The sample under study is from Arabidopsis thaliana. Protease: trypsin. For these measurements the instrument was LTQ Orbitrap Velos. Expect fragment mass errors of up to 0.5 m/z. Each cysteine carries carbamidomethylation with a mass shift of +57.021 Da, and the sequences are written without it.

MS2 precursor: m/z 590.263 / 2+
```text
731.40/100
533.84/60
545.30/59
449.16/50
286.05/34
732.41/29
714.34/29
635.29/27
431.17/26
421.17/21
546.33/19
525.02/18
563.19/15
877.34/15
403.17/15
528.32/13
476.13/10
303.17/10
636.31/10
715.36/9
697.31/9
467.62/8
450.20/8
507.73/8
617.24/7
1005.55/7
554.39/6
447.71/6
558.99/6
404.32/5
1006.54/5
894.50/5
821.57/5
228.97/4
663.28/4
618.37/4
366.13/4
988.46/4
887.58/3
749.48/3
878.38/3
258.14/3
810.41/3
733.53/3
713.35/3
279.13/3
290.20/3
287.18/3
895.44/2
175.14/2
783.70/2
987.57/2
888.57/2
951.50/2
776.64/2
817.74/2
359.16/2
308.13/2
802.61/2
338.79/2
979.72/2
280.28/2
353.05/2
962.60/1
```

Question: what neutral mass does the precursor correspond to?
It comes to 1178.511 Da, via (m/z − 1.00728) × 2.

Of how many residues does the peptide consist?
Its length is 9 residues.

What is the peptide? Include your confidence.
[Acetyl]-ADGYWNQQR (0.99)

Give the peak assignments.
  175.14 y1
  303.17 y2
  545.30 y4
  731.40 y5
  366.13 y5 2+
  894.50 y6
  447.71 y6 2+
  951.50 y7
  476.13 y7 2+
  533.84 y8 2+
  228.97 b2
  286.05 b3
  449.16 b4
  635.29 b5
  877.34 b7
  1005.55 b8
  528.32 y4-NH3
  713.35 y5-H2O
  714.34 y5-NH3
  617.24 b5-H2O
  988.46 b8-NH3
  258.14 a3
  421.17 a4
  431.17 y3 or b4-H2O
  450.20 b4 isotope
  546.33 y4 isotope
  636.31 b5 isotope
  715.36 y5-NH3 isotope
  732.41 y5 isotope
  878.38 b7 isotope
  895.44 y6 isotope
  1006.54 b8 isotope

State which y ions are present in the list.
y1, y2, y4, y5, y6, y7 and y8.